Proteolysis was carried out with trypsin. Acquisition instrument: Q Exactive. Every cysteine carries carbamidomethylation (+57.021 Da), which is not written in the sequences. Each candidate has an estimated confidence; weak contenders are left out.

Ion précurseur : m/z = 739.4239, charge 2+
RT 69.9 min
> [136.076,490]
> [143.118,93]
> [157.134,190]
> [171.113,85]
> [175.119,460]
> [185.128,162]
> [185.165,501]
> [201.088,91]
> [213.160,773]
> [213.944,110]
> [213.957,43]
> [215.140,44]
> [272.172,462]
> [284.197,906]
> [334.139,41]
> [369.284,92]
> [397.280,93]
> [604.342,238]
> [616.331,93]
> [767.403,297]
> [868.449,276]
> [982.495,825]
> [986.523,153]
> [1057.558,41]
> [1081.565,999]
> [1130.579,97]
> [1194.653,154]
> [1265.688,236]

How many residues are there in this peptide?
It contains 14 residues.

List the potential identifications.
VLAIVNTYGSTIAR, probability 0.99

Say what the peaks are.
175.119 [y1]; 604.342 [y6]; 767.403 [y7]; 868.449 [y8]; 982.495 [y9]; 1081.565 [y10]; 1194.653 [y11]; 1265.688 [y12]; 213.160 [b2]; 284.197 [b3]; 397.280 [b4]; 185.165 [a2]; 369.284 [a4]; 157.134 [LA-CO internal]; 185.128 [LA internal]; 215.140 [TI internal]; 136.076 [immonium Y]

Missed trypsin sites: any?
Zero missed sites.

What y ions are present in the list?
y1, y6, y7, y8, y9, y10, y11 and y12.

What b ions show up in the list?
b2, b3 and b4.

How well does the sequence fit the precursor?
Error in ppm: +2.2 (calculated m/z 739.4223).